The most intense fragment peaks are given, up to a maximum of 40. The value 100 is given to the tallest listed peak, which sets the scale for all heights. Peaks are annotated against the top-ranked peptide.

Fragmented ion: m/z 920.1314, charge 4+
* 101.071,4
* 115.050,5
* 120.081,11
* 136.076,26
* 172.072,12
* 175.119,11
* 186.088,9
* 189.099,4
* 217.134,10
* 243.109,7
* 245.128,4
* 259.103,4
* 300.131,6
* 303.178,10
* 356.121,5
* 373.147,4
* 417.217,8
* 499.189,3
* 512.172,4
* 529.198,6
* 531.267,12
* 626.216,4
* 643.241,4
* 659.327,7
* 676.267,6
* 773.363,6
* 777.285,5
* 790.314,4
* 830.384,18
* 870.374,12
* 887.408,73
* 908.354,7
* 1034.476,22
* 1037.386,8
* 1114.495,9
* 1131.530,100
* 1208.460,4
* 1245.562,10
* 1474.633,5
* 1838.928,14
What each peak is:
| m/z | ion |
|---|---|
| 1131.530 | y10 |
| 887.408 | y8 |
| 136.076 | immonium Y |
| 1034.476 | y9 |
| 830.384 | y7 |
| 531.267 | y4 |
| 870.374 | y8-NH3 |
| 172.072 | b2 |
| 175.119 | y1 |
| 120.081 | immonium F |
| 1245.562 | y11 |
| 217.134 | internal PF-CO |
| 303.178 | y2 |
| 186.088 | internal GQ |
| 1114.495 | y10-NH3 |
| 417.217 | y3 |
| 1037.386 | b12 |
| 243.109 | internal QN |
| 908.354 | b11 |
| 659.327 | y5 |
| 300.131 | internal GQN |
| 773.363 | y6 |
| 777.285 | b10-NH3 |
| 356.121 | b5-NH3 |
| 1474.633 | y13 |
| 115.050 | internal GG |
| 373.147 | b5 |
| 101.071 | immonium Q |
| 259.103 | internal GNS |
| 245.128 | internal PF |
| 1208.460 | b14 |
| 499.189 | b7-H2O |
Top candidate: NGGGSGSGGYNEGNSGGGQYFGGGQNDNPFGGNQNNQR [strong, 90%]
Theoretical neutral mass: 3676.4932 Da
Precursor error: +0.9 ppm
Matched intensity: 90%
Cleavages seen: 17 of 37
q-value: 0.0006
Source protein: Single-stranded DNA-binding protein A (ssbA, P37455)
Stretches of unproven order: N1-G2, G3-S5, G6-N11, G13-N14, S15-Q25, N26-D27

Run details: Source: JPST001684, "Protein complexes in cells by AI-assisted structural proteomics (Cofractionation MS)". Source species: Bacillus subtilis subsp. subtilis str. 168. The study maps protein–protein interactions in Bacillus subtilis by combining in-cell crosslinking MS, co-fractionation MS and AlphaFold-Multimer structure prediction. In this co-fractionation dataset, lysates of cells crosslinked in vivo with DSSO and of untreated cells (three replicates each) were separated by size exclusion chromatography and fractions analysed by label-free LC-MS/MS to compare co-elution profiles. Sample conditions: strain: 168. The peptides come from proteins digested with trypsin. Recorded on Q Exactive.